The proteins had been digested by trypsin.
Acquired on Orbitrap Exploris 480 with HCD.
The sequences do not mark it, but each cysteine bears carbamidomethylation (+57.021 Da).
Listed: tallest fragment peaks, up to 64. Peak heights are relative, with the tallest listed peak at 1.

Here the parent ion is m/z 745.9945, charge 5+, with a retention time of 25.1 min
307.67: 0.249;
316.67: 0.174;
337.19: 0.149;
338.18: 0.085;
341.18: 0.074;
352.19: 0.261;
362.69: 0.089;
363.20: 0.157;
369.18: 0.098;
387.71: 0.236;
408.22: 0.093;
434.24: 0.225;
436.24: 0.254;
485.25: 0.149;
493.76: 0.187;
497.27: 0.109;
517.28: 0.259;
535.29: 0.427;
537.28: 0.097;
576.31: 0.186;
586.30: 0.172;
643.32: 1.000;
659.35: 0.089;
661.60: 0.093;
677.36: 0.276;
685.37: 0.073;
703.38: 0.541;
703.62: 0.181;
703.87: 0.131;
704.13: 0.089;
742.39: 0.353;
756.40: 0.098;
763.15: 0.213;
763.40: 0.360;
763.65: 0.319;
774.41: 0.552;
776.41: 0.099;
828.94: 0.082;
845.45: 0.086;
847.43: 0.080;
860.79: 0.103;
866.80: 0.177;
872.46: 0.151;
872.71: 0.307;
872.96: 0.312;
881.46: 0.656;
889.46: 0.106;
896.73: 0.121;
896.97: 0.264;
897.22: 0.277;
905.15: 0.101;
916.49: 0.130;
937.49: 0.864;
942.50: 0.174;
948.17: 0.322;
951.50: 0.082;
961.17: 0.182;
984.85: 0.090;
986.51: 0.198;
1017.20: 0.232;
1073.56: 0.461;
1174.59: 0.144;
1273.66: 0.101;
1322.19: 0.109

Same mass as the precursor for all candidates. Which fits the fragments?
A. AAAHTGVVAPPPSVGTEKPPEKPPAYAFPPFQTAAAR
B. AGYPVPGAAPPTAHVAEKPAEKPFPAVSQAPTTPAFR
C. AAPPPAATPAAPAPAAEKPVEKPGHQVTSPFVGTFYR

C, namely AAPPPAATPAAPAPAAEKPVEKPGHQVTSPFVGTFYR. b and y ions matched in the spectrum: 1 for A, 1 for B and 23 for C.

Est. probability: 99%
Fragment assignments: y2 +YR = 338.18; y3 +F = 485.25; y4 +T = 586.30; y5 +G = 643.32; y6 +V = 742.39; y7 +F = 889.46; y8 +P = 986.51; y8²⁺ = 493.76; y9²⁺ +S = 537.28; y10 +T = 1174.59; y11 +V = 1273.66; y24³⁺ = 881.46; y26³⁺ +PA = 937.49; y27³⁺ +A = 961.17; y28³⁺ +A = 984.85; y29³⁺ +P = 1017.20; b4 = 337.19; b5 +P = 434.24; b7 +AA = 576.31; b8 +T = 677.36; b9 +P = 774.41; b10 +A = 845.45; b11 +A = 916.49; y6-H2O²⁺ = 362.69; b8-H2O = 659.35; b9-H2O = 756.40; int PAAT = 341.18; int APPP = 363.20; int PAAE = 369.18; int PAAPA = 408.22; int PAAEK = 497.27; int PPPAAT = 535.29